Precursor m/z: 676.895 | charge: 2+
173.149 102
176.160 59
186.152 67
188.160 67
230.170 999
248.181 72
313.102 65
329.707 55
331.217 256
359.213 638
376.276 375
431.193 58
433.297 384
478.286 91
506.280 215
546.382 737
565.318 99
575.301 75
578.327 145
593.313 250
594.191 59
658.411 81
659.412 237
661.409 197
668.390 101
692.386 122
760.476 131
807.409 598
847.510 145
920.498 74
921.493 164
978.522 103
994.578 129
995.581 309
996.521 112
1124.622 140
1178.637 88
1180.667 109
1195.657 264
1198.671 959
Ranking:
* (tmt)-EFSVDLGK(tmt), 0.99
Explained intensity: 62% | Cleavages seen: 7 of 7 | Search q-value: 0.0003 | Stretches of unproven order: none
Peak labels: y1 376.276, y2 433.297, y3 546.382, y4 661.409, y5 760.476, y6 847.510, y7 994.578, b1 359.213, b2 506.280, b3 593.313, b4 692.386, b5 807.409, b6 920.498, b3-H2O 575.301, a1 331.217, a2 478.286, a3 565.318, whole tag 230.170

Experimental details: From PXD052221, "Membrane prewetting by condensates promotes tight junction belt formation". The material is from Canis lupus familiaris. The peptides come from proteins digested with trypsin. Measured on Orbitrap Fusion Lumos.